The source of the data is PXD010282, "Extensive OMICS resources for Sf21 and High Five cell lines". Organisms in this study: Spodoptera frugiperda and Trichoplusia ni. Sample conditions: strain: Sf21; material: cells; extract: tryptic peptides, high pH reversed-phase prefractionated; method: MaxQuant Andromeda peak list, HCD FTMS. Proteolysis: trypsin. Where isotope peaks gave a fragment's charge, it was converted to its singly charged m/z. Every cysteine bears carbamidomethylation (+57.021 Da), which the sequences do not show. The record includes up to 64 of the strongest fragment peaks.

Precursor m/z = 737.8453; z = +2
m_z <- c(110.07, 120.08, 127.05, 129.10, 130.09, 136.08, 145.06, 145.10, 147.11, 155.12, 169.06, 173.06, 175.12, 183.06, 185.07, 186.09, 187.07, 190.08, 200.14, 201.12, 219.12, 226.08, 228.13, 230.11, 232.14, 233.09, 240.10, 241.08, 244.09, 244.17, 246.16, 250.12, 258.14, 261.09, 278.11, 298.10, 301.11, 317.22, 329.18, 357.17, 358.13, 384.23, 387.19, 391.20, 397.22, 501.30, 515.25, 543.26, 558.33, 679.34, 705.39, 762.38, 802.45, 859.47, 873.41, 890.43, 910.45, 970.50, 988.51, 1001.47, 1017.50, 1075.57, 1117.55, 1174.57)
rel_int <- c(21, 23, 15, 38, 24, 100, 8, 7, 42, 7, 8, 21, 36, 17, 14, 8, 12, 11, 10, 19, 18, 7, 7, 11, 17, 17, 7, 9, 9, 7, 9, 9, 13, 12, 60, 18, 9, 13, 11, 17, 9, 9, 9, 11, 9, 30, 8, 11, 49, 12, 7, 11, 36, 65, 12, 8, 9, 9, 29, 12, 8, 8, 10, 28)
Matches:
1. GDQGEEGPFGP[Oxidation]AGIK (75%)
Annotation: {"120.08": "immonium F", "129.10": "y1-H2O", "130.09": "y1-NH3", "145.06": "a2", "147.11": "y1", "173.06": "b2", "301.11": "b3", "317.22": "y3", "358.13": "b4", "501.30": "y5", "543.26": "PFGP[Oxidation]AG internal", "558.33": "y6", "705.39": "y7", "802.45": "y8", "859.47": "y9", "970.50": "y10-H2O", "988.51": "y10", "1117.55": "y11", "1174.57": "y12"}